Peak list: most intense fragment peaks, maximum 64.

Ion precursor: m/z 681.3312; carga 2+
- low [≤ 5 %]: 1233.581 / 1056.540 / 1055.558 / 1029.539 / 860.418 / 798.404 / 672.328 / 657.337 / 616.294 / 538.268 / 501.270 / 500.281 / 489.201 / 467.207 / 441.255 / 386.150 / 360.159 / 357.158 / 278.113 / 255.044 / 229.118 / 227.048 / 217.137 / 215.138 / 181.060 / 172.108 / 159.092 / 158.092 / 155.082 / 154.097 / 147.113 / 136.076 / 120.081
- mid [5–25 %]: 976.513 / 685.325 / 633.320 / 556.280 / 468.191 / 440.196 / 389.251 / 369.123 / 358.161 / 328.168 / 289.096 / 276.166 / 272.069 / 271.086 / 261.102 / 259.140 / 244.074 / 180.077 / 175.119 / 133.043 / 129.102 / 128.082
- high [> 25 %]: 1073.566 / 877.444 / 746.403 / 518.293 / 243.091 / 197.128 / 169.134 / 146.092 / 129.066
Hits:
1) QC[Carbamidomethyl]PVMLDEITR	0.99
Calculated mass: 1360.6479 Da
Precursor error: -0.0 ppm
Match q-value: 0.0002
Measured neutral mass: 1360.648 Da
Order taken from the database: Q1-C2
Fragment annotation: 1073.566 y9+, 169.134 internal-PV-CO, 877.444 y7+, 518.293 y4+, 746.403 y6+, 197.128 internal-PV, 289.096 b2+, 633.320 y5+, 271.086 b2-H2O+, 175.119 y1+, 976.513 y8+, 272.069 b2-NH3+, 389.251 y3+, 328.168 internal-PVM, 261.102 a2+, 259.140 y2-NH3+, 685.325 internal-PVMLDE, 133.043 imm C(cam), 468.191 b4-NH3+, 556.280 internal-PVMLD, 358.161 internal-LDE, 369.123 b3-NH3+, 276.166 y2+, 489.201 internal-MLDE, 500.281 y4-H2O+, 360.159 internal-MLD, 1055.558 y9-H2O+, 357.158 internal-C[Carbamidomethyl]PV, 158.092 y1-NH3+, 672.328 prec-H2O++, 1056.540 y9-NH3+, 386.150 b3+, 215.138 internal-IT, 441.255 internal-PVML, 467.207 b4-H2O+, 616.294 y5-NH3+, 860.418 y7-NH3+, 229.118 internal-LD, 501.270 y4-NH3+

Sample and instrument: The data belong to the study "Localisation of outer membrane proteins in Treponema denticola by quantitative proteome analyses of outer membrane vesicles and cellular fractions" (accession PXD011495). The analysed material came from Treponema denticola ATCC 35405. Conditions of this sample: strain: ATCC 35405. Proteolytic enzyme: trypsin. Spectra were acquired on Q Exactive.